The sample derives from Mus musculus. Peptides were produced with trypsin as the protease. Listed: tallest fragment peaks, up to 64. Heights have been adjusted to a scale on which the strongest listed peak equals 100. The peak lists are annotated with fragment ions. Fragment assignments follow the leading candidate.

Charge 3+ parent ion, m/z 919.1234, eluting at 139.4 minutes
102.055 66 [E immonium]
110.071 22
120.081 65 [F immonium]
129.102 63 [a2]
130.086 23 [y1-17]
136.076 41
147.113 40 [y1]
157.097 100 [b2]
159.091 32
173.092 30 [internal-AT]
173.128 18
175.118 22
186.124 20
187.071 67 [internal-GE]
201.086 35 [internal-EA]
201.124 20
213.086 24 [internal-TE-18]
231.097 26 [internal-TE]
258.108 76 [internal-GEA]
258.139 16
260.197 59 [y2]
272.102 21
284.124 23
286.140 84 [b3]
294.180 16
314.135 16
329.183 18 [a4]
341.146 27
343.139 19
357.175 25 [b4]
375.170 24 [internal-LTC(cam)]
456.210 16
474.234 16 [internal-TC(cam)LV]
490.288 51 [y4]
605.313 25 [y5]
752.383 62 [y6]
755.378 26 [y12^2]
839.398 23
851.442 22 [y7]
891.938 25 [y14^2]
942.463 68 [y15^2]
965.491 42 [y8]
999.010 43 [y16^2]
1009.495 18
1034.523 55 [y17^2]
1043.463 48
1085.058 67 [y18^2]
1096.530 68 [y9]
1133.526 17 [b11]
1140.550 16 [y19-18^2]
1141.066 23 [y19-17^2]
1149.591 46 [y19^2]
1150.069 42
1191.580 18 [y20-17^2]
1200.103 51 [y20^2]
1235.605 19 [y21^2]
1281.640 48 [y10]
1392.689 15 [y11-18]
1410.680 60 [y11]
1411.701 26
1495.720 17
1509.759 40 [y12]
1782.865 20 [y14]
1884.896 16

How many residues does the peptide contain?
The peptide is 24 residues long.

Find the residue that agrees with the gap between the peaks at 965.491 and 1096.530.
The two peaks differ by 131.039; this matches methionine (M), residue mass 131.040.

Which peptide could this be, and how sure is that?
VGEATETALTC(cam)LVEK(cam)MNVFDTELK
Estimated probability: 0.90

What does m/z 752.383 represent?
The signal at m/z 752.383 is annotated y6: the last 6 residues (FDTELK), charge 1+.

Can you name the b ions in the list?
b2, b3, b4 and b11.